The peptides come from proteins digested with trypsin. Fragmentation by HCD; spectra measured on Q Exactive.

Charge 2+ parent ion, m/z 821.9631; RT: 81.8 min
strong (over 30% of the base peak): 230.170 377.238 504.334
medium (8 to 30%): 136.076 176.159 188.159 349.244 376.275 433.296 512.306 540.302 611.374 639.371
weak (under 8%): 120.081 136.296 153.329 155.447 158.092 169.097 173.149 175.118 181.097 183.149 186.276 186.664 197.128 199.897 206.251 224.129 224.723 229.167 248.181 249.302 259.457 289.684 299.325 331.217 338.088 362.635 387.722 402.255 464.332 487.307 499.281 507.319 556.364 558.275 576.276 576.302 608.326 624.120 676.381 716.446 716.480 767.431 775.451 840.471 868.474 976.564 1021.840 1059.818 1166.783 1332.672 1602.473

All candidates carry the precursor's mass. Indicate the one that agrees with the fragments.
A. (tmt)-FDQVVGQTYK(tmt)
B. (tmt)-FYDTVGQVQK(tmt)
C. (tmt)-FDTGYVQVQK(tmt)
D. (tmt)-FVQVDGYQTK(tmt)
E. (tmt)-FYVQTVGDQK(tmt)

E, peptide (tmt)-FYVQTVGDQK(tmt). The b and y ions that match come to 3 for A, 4 for B, 3 for C, 2 for D and 9 for E.

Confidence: confident
Assigned peaks: 120.08 -> F immonium, 136.08 -> Y immonium, 230.17 -> intact tag, 349.24 -> a(1), 376.28 -> y(1), 377.24 -> b(1), 487.31 -> y(2)-NH3, 504.33 -> y(2), 512.31 -> a(2), 540.30 -> b(2), 611.37 -> a(3), 639.37 -> b(3), 676.38 -> y(4), 767.43 -> b(4), 775.45 -> y(5), 868.47 -> b(5)